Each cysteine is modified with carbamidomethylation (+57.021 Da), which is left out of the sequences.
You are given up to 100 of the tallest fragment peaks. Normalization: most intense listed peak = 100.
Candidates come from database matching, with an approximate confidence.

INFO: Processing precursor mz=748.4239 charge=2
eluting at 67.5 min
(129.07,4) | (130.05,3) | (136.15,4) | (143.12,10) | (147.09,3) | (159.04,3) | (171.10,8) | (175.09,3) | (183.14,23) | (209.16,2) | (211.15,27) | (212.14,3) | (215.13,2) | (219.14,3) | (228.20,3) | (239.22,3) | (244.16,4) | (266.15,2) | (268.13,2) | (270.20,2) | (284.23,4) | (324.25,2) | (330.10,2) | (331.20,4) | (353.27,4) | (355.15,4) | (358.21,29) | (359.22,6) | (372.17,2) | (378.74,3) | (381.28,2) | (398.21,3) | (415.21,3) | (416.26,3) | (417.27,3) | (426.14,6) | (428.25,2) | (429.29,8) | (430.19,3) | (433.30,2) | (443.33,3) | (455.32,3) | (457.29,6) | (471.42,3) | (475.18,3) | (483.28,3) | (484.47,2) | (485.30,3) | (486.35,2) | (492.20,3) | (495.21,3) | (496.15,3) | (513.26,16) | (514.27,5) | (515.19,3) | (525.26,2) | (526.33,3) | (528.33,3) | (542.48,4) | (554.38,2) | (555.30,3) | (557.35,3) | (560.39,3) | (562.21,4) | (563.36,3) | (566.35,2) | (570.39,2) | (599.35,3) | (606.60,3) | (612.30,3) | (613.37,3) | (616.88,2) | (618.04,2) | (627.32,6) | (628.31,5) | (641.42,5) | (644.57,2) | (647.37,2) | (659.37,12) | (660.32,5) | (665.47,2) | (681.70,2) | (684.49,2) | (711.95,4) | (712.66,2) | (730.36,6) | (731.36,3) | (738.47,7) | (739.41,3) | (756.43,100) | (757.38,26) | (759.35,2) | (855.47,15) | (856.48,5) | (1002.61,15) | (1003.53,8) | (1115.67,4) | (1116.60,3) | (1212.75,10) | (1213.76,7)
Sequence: GILPLFVPPCASPK (0.99)
Mods: only the fixed ones
Chemical formula: C71H114N16O17S
Theoretical neutral mass: 1494.8269 Da
Intensity explained: 44%
Bond coverage: 10 of 13
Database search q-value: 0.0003
Observed mass: 1494.833 Da
Residues the ladder does not order: G1-I2, P9-A11
What each peak is: 147.09: y1 | 244.16: y2 | 331.20: y3 | 659.37: y6 | 756.43: y7 | 855.47: y8 | 1002.61: y9 | 1115.67: y10 | 1212.75: y11 | 171.10: b2 | 284.23: b3 | 381.28: b4 | 738.47: y7-H2O | 266.15: b3-H2O | 143.12: a2 | 353.27: a4 | 660.32: y6 13C | 757.38: y7 13C | 856.48: y8 13C | 1003.53: y9 13C | 1116.60: y10 13C | 1213.76: y11 13C

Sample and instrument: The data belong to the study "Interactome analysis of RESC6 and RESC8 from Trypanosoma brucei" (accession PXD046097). In terms of species, the sample is from Trypanosoma brucei. Recorded for this sample: strain: procyclic form 29-13; material: mitochondrial extract; extract: streptavidin pulldown of biotinylated proteins; genotype: RESC6-TurboID, RESC14 RNAi. Proteins were subjected to digestion with trypsin. MS instrument: Orbitrap Fusion Lumos | fragmentation: HCD. Fragments were measured at unit resolution, so match them within 0.5 m/z.